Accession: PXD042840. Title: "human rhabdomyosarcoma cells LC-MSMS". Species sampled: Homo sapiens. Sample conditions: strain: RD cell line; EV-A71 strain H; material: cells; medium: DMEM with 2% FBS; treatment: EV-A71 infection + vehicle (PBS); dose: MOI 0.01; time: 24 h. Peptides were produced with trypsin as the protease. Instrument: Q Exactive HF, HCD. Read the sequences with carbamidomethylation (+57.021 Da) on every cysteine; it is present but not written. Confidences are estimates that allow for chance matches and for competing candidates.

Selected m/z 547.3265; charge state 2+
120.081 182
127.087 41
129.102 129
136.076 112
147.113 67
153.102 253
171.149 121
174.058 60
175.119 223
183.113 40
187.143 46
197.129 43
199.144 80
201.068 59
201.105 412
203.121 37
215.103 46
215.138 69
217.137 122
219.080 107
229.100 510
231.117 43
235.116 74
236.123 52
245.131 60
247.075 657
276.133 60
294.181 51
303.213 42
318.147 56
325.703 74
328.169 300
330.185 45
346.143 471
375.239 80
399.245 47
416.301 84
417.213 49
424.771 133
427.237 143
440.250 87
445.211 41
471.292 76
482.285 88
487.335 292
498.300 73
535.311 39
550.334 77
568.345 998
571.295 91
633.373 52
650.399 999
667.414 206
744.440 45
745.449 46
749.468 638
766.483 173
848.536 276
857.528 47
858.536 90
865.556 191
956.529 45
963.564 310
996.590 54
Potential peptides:
* PMVVVPPVGAK | 99%
Molecular formula: C51H88N12O12S
Error: +1.7 ppm
Explained intensity: 36%
Backbone bonds with an ion: 7 of 10
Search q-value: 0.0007
From protein: Ribosome-binding protein 1 (RRBP1, Q9P2E9)
Position in protein: 178-188
Species: Homo sapiens
Precursor neutral mass: 1092.638 Da
Residues whose order the peaks leave open: P7-A10
What each peak is: 129.102 y(1)-H2O, 147.113 y(1), 171.149 int(VV-CO), 197.129 int(VP), 199.144 int(VV), 201.105 a(2), 203.121 int(MV-CO), 229.100 b(2), 231.117 int(MV), 294.181 int(VPP), 328.169 b(3), 330.185 int(MVV), 399.245 a(4), 427.237 b(4), 471.292 y(5), 568.345 y(6), 667.414 y(7), 766.483 y(8), 865.556 y(9), 996.590 y(10)